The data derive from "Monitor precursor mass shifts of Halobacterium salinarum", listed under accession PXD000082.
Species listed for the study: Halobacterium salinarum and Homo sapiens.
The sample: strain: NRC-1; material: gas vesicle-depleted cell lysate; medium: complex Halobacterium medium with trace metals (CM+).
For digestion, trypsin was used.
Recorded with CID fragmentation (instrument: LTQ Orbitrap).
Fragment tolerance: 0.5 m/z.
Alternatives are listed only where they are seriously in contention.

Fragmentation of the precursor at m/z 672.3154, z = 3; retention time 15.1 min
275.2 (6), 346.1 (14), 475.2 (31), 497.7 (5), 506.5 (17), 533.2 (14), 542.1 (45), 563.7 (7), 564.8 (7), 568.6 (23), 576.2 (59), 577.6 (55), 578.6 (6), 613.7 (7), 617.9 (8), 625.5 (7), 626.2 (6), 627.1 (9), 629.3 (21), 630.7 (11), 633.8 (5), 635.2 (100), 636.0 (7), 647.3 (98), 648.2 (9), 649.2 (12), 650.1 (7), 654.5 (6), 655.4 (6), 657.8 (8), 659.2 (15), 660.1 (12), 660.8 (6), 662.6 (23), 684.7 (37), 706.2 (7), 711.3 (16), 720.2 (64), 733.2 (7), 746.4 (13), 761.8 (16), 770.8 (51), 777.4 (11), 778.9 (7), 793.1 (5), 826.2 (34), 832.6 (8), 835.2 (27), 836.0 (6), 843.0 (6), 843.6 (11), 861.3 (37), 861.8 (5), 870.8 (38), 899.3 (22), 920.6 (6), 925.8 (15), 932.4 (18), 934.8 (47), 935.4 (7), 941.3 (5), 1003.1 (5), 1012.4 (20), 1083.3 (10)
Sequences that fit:
  AAETGHSTAGEAADVATEAGAK (confidence 99%)
Mods: none
Precursor mass error: +0.2 ppm
Explained intensity: 79%
Bonds covered: 13 of 21
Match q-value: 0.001
Measured neutral mass: 2013.924 Da
Order taken from the database: A1-T8, G10-E11
Explained peaks:
346.1,y_4
475.2,y_5 +E
576.2,y_6 +T
647.3,y_7 +A
746.4,y_8 +V
861.3,y_9 +D
932.4,y_10 +A
630.7,y_14 2+
826.2,b_9
1012.4,b_11 +GE
506.5,b_11 2+
1083.3,b_12 +A
542.1,b_12 2+
577.6,b_13 2+ +A
635.2,b_14 2+ +D
684.7,b_15 2+ +V
720.2,b_16 2+ +A
770.8,b_17 2+ +T
835.2,b_18 2+ +E
870.8,b_19 2+ +A
899.3,b_20 2+ +G
934.8,b_21 2+ +A
629.3,y_7-H2O
497.7,b_11-H2O 2+
533.2,b_12-H2O 2+
568.6,b_13-H2O 2+
711.3,b_16-H2O 2+
761.8,b_17-H2O 2+
861.8,b_19-H2O 2+
925.8,b_21-H2O 2+
648.2,y_7 isotope